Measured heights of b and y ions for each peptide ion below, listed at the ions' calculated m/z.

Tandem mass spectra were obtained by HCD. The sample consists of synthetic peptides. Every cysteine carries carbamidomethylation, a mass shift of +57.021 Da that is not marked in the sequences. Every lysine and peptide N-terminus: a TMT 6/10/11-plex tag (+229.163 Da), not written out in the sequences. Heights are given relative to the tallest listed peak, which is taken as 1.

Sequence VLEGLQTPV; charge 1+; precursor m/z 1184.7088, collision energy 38
215.139 (0.19) <y2>
316.187 (0.04) <y3>
329.239 (0.92) <b1>
442.323 (0.48) <b2>
571.365 (0.68) <b3>
628.387 (1.00) <b4>
741.471 (0.60) <b5>
869.529 (0.51) <b6>
970.577 (0.08) <b7>

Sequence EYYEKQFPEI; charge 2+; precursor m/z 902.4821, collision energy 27
358.197 (0.21) <y3>
359.213 (0.10) <b1>
505.266 (0.06) <y4>
522.276 (0.05) <b2>
586.324 (0.05) <b5^2>
650.353 (0.23) <b6^2>
685.339 (0.03) <b3>
723.379 (0.08) <y9^2>
723.887 (1.00) <b7^2>
772.414 (0.05) <b8^2>
814.382 (0.06) <b4>
836.935 (0.39) <b9^2>
990.582 (0.05) <y6>
1119.625 (0.02) <y7>
1171.640 (0.01) <b5>
1282.688 (0.02) <y8>
1299.698 (0.04) <b6>
1445.751 (0.03) <y9>
1446.767 (0.08) <b7>

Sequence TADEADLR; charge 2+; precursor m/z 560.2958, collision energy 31
175.119 (0.07) <y1>
288.203 (1.00) <y2>
331.218 (0.03) <b1>
402.255 (0.02) <b2>
474.267 (0.02) <y4>
517.282 (0.12) <b3>
603.310 (0.07) <y5>
646.325 (0.05) <b4>
717.362 (0.04) <b5>
789.374 (0.02) <y7>
832.389 (0.83) <b6>
945.473 (0.03) <b7>

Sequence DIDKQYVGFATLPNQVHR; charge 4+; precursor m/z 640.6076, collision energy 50
175.119 (0.78) <y1>
312.178 (0.19) <y2>
345.197 (0.39) <b1>
375.704 (0.04) <y6^2>
411.246 (0.14) <y3>
458.281 (0.14) <b2>
465.787 (0.39) <b4^2>
529.816 (1.00) <b5^2>
539.305 (0.11) <y4>
573.308 (0.55) <b3>
611.348 (0.66) <b6^2>
653.348 (0.27) <y5>
660.882 (0.23) <b7^2>
689.393 (0.42) <b8^2>
750.401 (0.60) <y6>
751.399 (0.21) <y13^2>
762.927 (0.06) <b9^2>
863.485 (0.05) <y7>
930.566 (0.04) <b4>
964.532 (0.06) <y8>
1035.569 (0.05) <y9>
1058.625 (0.05) <b5>
1124.623 (0.04) <b16^2>

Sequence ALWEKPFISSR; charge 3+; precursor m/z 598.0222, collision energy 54
175.119 (0.45) <y1>
262.151 (0.12) <y2>
301.207 (1.00) <b1>
349.183 (0.11) <y3>
414.291 (0.73) <b2>
462.267 (0.07) <y4>
543.839 (0.11) <b5^2>
600.371 (0.25) <b3>
609.336 (0.04) <y5>
706.388 (0.20) <y6>
729.413 (0.18) <b4>
746.430 (0.11) <y10^2>

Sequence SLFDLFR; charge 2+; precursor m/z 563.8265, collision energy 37
175.119 (0.39) <y1>
317.202 (0.10) <b1>
322.187 (0.04) <y2>
430.286 (0.13) <b2>
435.271 (0.63) <y3>
550.298 (0.03) <y4>
577.355 (0.09) <b3>
692.382 (1.00) <b4>
697.367 (0.05) <y5>
805.466 (0.28) <b5>
810.451 (0.07) <y6>
952.534 (0.10) <b6>

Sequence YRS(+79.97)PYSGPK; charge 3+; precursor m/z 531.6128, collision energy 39
237.168 (0.34) <y2^2>
275.171 (0.66) <b2^2>
358.670 (1.00) <b3^2>
376.276 (0.47) <y1>
393.234 (0.16) <b1>
439.253 (0.07) <y6^2>
473.328 (0.75) <y2>
488.728 (0.08) <b5^2>
530.350 (0.83) <y3>
549.335 (0.06) <b2>
617.382 (1.00) <y4>
780.445 (0.16) <y5>
877.498 (0.68) <y6>

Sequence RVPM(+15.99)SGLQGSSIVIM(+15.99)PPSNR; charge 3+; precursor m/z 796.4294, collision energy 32
175.119 (0.08) <y1>
285.653 (0.19) <y5^2>
359.171 (0.04) <y6^2>
473.247 (0.12) <y4>
485.340 (0.04) <b2>
493.786 (0.12) <b7^2>
557.816 (0.23) <b8^2>
570.299 (1.00) <y5>
586.326 (0.12) <b9^2>
629.842 (0.19) <b10^2>
673.358 (0.42) <b11^2>
717.335 (0.38) <y6>
729.900 (0.54) <b12^2>
779.435 (0.73) <b13^2>
830.419 (0.38) <y7>
835.977 (0.27) <b14^2>
909.494 (0.19) <b15^2>
929.487 (0.35) <y8>
986.565 (0.08) <b7>
1042.571 (0.08) <y9>
1114.624 (0.04) <b8>
1129.603 (0.08) <y10>
1273.657 (0.08) <y12>

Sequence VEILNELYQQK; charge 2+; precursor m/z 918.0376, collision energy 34
329.239 (0.60) <b1>
376.276 (0.60) <y1>
458.281 (1.00) <b2>
504.334 (0.40) <y2>
571.365 (0.70) <b3>
632.393 (0.40) <y3>
684.449 (0.50) <b4>
795.456 (0.50) <y4>
798.492 (0.30) <b5>
908.540 (0.30) <y5>
927.535 (0.60) <b6>
1037.583 (0.20) <y6>
1040.619 (0.40) <b7>
1151.626 (0.40) <y7>
1203.682 (0.20) <b8>
1264.710 (0.30) <y8>
1331.741 (0.10) <b9>
1377.794 (0.10) <y9>
1506.837 (0.20) <y10>

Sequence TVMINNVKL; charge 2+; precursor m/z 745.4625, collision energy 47
331.218 (1.00) <b1>
430.286 (0.95) <b2>
489.360 (0.30) <y2>
561.327 (0.86) <b3>
588.428 (0.09) <y3>
674.411 (0.25) <b4>
702.471 (0.08) <y4>
788.454 (0.22) <b5>
816.514 (0.10) <y5>
902.497 (0.20) <b6>
929.598 (0.03) <y6>
1001.565 (0.04) <b7>
1060.639 (0.04) <y7>